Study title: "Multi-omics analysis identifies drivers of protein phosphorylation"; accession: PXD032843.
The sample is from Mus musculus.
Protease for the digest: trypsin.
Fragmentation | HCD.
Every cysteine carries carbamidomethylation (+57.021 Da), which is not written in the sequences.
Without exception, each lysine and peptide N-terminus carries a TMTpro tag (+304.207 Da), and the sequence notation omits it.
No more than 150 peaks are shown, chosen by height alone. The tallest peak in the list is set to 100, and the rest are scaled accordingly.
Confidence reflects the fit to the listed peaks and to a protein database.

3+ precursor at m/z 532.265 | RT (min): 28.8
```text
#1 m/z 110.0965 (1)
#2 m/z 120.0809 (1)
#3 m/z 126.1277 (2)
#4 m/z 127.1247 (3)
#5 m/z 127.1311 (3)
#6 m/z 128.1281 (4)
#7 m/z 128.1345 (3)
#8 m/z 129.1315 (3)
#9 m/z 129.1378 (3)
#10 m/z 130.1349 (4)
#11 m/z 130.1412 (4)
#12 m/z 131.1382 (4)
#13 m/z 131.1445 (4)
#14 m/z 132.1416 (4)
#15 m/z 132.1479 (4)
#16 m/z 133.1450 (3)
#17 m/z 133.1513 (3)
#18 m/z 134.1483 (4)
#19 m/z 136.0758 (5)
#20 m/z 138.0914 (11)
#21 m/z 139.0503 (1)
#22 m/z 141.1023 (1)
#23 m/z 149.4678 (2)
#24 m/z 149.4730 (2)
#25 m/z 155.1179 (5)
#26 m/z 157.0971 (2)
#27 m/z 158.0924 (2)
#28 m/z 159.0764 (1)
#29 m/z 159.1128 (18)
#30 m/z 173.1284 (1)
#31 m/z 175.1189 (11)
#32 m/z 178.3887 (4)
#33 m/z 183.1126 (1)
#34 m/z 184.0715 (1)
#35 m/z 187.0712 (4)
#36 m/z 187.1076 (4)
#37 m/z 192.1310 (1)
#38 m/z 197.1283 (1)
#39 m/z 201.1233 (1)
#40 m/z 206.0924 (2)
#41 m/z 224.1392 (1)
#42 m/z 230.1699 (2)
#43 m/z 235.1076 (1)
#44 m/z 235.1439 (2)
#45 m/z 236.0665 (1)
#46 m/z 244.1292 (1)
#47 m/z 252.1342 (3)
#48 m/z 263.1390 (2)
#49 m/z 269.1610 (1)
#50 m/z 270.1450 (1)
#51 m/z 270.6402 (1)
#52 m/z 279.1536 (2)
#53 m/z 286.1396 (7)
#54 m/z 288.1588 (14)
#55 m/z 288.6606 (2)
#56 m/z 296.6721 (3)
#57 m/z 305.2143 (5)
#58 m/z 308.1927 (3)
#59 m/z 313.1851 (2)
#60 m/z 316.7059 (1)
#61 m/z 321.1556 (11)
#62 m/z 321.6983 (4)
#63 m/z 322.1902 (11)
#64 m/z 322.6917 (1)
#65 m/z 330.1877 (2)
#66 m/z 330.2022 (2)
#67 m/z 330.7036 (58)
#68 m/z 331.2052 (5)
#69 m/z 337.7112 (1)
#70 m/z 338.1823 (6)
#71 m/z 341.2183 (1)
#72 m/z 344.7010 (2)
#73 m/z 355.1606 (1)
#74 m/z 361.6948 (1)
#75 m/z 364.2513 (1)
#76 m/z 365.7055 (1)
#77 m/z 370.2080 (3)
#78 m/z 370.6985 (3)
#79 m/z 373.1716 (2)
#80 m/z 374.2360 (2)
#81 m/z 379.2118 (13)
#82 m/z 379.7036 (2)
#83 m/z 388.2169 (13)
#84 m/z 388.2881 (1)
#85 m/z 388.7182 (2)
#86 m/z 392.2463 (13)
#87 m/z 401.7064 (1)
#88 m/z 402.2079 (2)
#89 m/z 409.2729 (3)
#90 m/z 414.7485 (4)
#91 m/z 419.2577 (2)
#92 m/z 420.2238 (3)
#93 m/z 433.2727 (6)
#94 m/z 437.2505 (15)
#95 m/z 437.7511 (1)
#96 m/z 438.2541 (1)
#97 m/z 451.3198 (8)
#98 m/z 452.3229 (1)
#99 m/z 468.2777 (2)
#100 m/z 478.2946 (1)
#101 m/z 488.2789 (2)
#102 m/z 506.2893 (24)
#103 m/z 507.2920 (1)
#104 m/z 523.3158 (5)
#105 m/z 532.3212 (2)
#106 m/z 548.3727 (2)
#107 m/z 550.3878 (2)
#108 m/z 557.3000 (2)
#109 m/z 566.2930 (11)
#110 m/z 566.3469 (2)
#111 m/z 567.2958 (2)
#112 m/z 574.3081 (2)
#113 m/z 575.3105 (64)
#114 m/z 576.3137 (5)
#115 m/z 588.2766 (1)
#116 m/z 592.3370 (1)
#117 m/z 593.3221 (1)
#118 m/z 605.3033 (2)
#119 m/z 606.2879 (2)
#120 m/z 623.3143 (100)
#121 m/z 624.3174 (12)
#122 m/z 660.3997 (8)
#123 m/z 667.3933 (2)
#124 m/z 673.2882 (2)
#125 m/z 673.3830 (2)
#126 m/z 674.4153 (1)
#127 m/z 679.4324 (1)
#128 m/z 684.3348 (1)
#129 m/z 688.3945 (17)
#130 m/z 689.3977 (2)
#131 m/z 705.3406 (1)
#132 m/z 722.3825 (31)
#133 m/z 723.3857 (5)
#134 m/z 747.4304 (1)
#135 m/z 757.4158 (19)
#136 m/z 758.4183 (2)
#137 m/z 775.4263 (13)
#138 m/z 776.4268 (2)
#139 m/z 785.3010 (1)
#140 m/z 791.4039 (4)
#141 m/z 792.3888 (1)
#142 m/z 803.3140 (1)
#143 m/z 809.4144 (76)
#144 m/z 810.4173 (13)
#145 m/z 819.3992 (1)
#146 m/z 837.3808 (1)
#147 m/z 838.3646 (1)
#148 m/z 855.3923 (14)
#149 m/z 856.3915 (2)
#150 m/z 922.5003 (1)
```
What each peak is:
| m/z | ion |
|---|---|
| 126.1277 | reporter |
| 127.1247 | reporter |
| 127.1311 | reporter |
| 128.1281 | reporter |
| 128.1345 | reporter |
| 129.1315 | reporter |
| 129.1378 | reporter |
| 130.1349 | reporter |
| 130.1412 | reporter |
| 131.1382 | reporter |
| 131.1445 | reporter |
| 132.1416 | reporter |
| 132.1479 | reporter |
| 133.1450 | reporter |
| 133.1513 | reporter |
| 134.1483 | reporter |
| 136.0758 | Y immonium |
| 157.0971 | int(VG) |
| 158.0924 | y1-NH3 |
| 159.0764 | int(GE-CO) |
| 159.1128 | int(SV-CO) |
| 173.1284 | int(IS-CO) |
| 175.1189 | y1 |
| 183.1126 | int(IS-H2O) |
| 187.0712 | int(GE) |
| 187.1076 | int(SV) |
| 201.1233 | int(IS) |
| 235.1439 | int(VY-CO) |
| 244.1292 | int(SVG) |
| 263.1390 | int(VY) |
| 286.1396 | int(VGE) |
| 305.2143 | cleaved tag |
| 321.1556 | y2-NH3 |
| 338.1823 | y2 |
| 361.6948 | y6++ |
| 364.2513 | a1 |
| 373.1716 | int(SVGE) |
| 392.2463 | b1 |
| 420.2238 | y3-NH3 |
| 437.2505 | y3 |
| 438.2541 | y3 13C |
| 478.2946 | a2 |
| 488.2789 | b2-H2O |
| 506.2893 | b2 |
| 507.2920 | b2 13C |
| 566.2930 | y4 |
| 567.2958 | y4 13C |
| 575.3105 | b3-H3PO4 |
| 576.3137 | b3-H3PO4 13C |
| 605.3033 | y5-H2O |
| 606.2879 | y5-NH3 |
| 623.3143 | y5 |
| 624.3174 | y5 13C |
| 673.2882 | b3 |
| 688.3945 | b4-H3PO4 |
| 689.3977 | b4-H3PO4 13C |
| 722.3825 | y6 |
| 723.3857 | y6 13C |
| 775.4263 | b5-H3PO4 |
| 776.4268 | b5-H3PO4 13C |
| 791.4039 | y7-H2O |
| 792.3888 | y7-NH3 |
| 809.4144 | y7 |
| 810.4173 | y7 13C |
| 855.3923 | b5-H2O |
| 856.3915 | b5-H2O 13C |
| 922.5003 | y8 |
Candidates:
1. SNS[Phospho]ISVGEVYR, 98%
PTMs: phosphorylation on S3; Monoisotopic mass: 1593.7724 Da; Share of listed intensity explained: 67%; Backbone bonds with an ion: 10 of 10; Order not shown by the fragments: none